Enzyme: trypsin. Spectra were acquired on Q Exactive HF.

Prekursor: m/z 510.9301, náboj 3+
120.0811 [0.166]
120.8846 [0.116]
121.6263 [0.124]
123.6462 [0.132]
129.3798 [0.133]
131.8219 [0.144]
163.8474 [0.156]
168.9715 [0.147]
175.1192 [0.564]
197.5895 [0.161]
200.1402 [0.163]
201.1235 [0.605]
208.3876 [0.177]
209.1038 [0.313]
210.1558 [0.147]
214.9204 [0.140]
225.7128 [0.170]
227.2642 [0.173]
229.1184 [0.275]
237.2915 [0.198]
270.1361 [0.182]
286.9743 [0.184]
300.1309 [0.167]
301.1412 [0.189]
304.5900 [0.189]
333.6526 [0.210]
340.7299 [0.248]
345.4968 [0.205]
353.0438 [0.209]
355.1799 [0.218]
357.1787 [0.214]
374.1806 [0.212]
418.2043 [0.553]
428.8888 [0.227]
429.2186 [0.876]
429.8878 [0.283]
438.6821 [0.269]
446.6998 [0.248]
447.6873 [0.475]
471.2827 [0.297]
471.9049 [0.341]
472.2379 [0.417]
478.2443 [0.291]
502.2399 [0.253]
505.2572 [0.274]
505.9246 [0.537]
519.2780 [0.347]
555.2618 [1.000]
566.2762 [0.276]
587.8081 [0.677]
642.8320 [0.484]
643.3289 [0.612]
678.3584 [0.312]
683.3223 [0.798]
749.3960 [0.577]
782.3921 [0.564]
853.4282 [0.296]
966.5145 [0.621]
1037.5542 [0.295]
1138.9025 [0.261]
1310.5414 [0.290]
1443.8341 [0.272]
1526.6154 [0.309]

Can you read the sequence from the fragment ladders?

The precursor sits at m/z 510.9301 with charge 3+, so the neutral mass is 1529.768 Da.

We read the y series from the C-terminus, starting from water plus a proton (19.018):
y1 175.1192: +156.1014 = R
y3 418.2043: +243.0851 = possibly D + Q, or E + N, or G + W
y4 555.2618: +137.0575 = H
y5 683.3223: +128.0605 = Q
y6 782.3921: +99.0698 = V
y7 853.4282: +71.0361 = A
y8 966.5145: +113.0863 = L/I
y9 1037.5542: +71.0397 = A
MH+ minus the last y ion: 493.22 = an unresolved gap

Beginning at a proton (1.007), read the b ions from the N-terminus:
b2 229.1184: +228.1111 = possibly D + L/I, or E + V, or M + P
b3 357.1787: +128.0603 = Q
b? 678.3584: +321.1797 = an unresolved gap
b? 749.3960: +71.0376 = A

Across the two ladders, b 357.1787 to the complement of y 1037.5542: 137.05 = H

Putting the steps together: [228.1111]QHALAVQH[243.0851]R. This is not a full sequence. Leu and Ile weigh the same, so both are written L.

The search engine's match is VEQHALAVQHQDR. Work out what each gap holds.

Gap 228.1111 -> VE (228.111)
Gap 243.0851 -> QD (243.086)
The whole peptide comes to 1529.770 Da, against 1529.768 measured.

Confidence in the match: 99%
Fragment annotation: y1 = 175.12 | y3 = 418.20 | y4 = 555.26 | y5 = 683.32 | y6 = 782.39 | y7 = 853.43 | y8 = 966.51 | y9 = 1037.55 | y9++ = 519.28 | y10++ = 587.81 | b2 = 229.12 | b3 = 357.18 | b6 = 678.36 | b7 = 749.40 | y5-NH3++ = 333.65 | y11-H2O++ = 642.83 | y11-NH3++ = 643.33 | a2 = 201.12 | prec-NH3+++ = 505.26 | internal HA = 209.10